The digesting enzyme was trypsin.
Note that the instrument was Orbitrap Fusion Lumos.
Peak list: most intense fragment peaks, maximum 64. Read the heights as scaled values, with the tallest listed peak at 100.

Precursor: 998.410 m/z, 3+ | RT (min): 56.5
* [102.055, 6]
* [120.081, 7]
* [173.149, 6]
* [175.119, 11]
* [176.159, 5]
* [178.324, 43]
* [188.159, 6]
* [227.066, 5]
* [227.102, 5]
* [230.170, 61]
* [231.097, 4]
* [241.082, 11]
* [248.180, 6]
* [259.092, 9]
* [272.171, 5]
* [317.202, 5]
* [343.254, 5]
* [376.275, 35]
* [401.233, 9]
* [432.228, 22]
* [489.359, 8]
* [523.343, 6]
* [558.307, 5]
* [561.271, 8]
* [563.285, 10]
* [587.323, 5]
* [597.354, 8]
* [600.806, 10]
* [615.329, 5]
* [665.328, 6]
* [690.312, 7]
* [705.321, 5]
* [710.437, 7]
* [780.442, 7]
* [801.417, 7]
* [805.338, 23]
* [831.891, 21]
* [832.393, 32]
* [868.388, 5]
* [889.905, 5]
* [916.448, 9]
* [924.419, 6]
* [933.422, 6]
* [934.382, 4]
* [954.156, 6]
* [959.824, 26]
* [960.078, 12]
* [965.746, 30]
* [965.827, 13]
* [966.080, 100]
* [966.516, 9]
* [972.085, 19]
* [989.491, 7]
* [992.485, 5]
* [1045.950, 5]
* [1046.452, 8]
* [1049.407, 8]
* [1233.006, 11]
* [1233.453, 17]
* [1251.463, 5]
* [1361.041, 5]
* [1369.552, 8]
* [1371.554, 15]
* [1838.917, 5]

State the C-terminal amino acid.
The residue is lysine (K).

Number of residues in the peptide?
A total of 20 residues.

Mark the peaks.
m/z 376.275: y1
m/z 489.359: y2
m/z 801.417: y4
m/z 916.448: y5
m/z 600.806: y7^2+
m/z 665.328: y8^2+
m/z 831.891: y11^2+
m/z 317.202: b1
m/z 432.228: b2
m/z 561.271: b3
m/z 690.312: b4
m/z 805.338: b5
m/z 934.382: b6
m/z 1049.407: b7
m/z 1045.950: y15-98^2+
m/z 1233.453: b9-98
m/z 965.746: p-98^3+
m/z 102.055: immonium E
m/z 120.081: immonium F
m/z 230.170: cleaved tag
m/z 832.393: y11^2+ M+1
m/z 966.080: p-98^3+ M+1
m/z 1046.452: y15-98^2+ M+1

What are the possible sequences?
[TMT6plex]-SDEEDEDS[Phospho]DFGEEQRDC[Methylthio]YLK[TMT6plex]
Confidence: high, 99%

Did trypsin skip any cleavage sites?
1 missed, following R15.

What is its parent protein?
Glycerol-3-phosphate acyltransferase 1, mitochondrial (Gpam, Q61586), residues 687 to 706.